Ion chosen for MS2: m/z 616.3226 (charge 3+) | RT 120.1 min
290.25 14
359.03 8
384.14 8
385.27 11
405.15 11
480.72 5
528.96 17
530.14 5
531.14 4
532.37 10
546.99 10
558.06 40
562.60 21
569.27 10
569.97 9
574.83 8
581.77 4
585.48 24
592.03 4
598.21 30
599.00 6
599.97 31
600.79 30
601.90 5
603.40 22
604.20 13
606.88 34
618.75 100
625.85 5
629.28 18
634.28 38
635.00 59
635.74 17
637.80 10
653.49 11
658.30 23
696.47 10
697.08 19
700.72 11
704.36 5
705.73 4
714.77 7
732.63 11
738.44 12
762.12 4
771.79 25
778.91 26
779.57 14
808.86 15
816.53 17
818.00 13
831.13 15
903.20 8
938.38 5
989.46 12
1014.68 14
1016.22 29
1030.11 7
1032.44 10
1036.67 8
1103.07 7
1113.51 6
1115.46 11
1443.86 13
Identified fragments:
y2 +DR 290.25
y4 +EL 532.37
y5 +A 603.40
y10^2 598.21
y14^2 818.00
b6 653.49
b7 +Y 816.53
b10^2 +SIV 558.06
b12^2 +EA 658.30
b14^2 +EL 779.57
y3-H2O 385.27
Sequence: VLDPEVYSIVEAELDR, high
Modified residues: none; Molecular formula: C82H131N19O29; Error: +5.4 ppm; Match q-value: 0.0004; Protein: 2-methylserine hydroxymethyltransferase (mshmt, A0A4P9CBU7); Order not fixed by the main ion series: V1-L2, D3-V6, S8-V10, E13-L14, D15-R16

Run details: Taxonomy: Eubacterium maltosivorans. Cells harvested at late exponential phase; in-stage-tip preparation with DTT reduction, acrylamide alkylation, on-tip trypsin digestion on C18 membranes; nanoLC-MS/MS on an LTQ-Orbitrap XL. Sample conditions: material: cells; time: late exponential phase. Proteins were proteolysed with trypsin. The experiment used CID for fragmentation. Fragment m/z values are accurate only to about 0.5.